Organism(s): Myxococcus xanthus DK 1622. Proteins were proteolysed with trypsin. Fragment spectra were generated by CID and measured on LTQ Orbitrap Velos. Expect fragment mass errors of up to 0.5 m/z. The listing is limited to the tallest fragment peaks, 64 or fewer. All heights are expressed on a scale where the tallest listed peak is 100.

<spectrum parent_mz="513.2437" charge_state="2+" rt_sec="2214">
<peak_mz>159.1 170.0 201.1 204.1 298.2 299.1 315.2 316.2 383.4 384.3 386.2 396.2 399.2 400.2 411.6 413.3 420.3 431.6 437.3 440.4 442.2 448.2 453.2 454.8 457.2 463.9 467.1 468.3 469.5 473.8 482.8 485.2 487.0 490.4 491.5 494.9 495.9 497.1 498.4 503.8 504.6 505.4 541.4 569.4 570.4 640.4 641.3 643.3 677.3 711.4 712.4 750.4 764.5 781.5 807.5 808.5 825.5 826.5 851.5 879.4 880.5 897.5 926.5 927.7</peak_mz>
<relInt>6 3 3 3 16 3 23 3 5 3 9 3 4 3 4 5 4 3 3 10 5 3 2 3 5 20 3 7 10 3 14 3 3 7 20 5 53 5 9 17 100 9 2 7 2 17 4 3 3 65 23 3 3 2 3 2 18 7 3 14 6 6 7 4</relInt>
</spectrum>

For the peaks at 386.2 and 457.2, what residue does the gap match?
Between the peaks lies a gap of 71.0, matching alanine (A), for which the residue mass is 71.0.

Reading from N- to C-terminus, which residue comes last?
The residue is arginine (R).

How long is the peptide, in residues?
Its length is 9 residues.

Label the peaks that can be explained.
383.4: y3 +AHR
498.4: y4 +D
569.4: y5 +A
640.4: y6 +A
711.4: y7 +A
420.3: y8++ +Q
315.2: b2 +WQ
386.2: b3 +A
457.2: b4 +A
643.3: b6 +AD
851.5: b8 +AH
298.2: b2-NH3
504.6: p-H2O++
570.4: y5 isotope
641.3: y6 isotope
712.4: y7 isotope

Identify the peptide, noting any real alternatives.
WQAAADAHR
P(correct): 0.90

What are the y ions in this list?
y3, y4, y5, y6, y7 and y8.

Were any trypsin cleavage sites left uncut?
No, none.